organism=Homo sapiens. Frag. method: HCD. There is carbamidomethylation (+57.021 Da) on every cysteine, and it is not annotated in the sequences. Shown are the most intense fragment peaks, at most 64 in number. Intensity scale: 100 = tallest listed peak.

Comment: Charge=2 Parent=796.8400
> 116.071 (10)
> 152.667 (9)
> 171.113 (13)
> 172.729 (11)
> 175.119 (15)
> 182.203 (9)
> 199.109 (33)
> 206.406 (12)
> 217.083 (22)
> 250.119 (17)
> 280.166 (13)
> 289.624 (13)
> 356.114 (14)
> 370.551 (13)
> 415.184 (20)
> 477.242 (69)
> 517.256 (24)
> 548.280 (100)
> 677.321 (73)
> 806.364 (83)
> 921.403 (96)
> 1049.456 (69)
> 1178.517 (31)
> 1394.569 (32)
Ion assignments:
175.119,y1
477.242,y4
548.280,y5
677.321,y6
806.364,y7
921.403,y8
1049.456,y9
1394.569,y12
199.109,b2
415.184,b4
171.113,a2
217.083,int SE
Rank 1: TPSEEQDEEASQSR, probability 99%
Formula: C61H97N19O31
Bond coverage: 9 of 13
Protein match: Spermatogenesis-associated protein 13 (SPATA13, Q96N96)
Organism: Homo sapiens
Residues the ladder does not order: T1-P2, S3-E4, S11-S13